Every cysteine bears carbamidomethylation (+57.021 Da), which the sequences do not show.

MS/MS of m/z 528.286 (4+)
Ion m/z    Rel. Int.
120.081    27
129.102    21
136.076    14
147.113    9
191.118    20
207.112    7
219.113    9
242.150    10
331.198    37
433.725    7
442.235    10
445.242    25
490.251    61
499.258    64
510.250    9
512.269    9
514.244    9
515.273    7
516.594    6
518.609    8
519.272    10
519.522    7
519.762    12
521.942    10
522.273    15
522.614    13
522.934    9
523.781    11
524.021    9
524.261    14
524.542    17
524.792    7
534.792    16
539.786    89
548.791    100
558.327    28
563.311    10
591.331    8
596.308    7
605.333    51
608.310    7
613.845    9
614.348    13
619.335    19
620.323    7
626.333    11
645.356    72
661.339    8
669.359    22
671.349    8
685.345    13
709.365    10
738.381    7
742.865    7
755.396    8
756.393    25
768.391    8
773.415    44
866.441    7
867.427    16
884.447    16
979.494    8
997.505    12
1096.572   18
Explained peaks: 147.113 is y1 | 331.198 is y3 | 445.242 is y4 | 558.327 is y5 | 645.356 is y6 | 773.415 is y7 | 997.505 is b9 | 499.258 is b9^2 | 1096.572 is b10 | 548.791 is b10^2 | 605.333 is b11^2 | 669.359 is b12^2 | 626.333 is b17^3 | 129.102 is y1-H2O | 756.393 is y7-NH3 | 884.447 is y8-NH3 | 442.235 is y8-H2O^2 | 979.494 is b9-H2O | 490.251 is b9-H2O^2 | 539.786 is b10-H2O^2 | 768.391 is b14-NH3^2 | 523.781 is precursor-H2O^4 | 242.150 is LQ internal
Interpretation: SAHLRETTTVLQQSLNPSK [near certain]
Mods: none; Theoretical neutral mass: 2109.1178 Da; Intensity explained: 63%; Precursor neutral mass: 2109.115 Da

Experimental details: Sample conditions: run type: standard. Acquired with HCD fragmentation. The sample consists of synthetic peptides.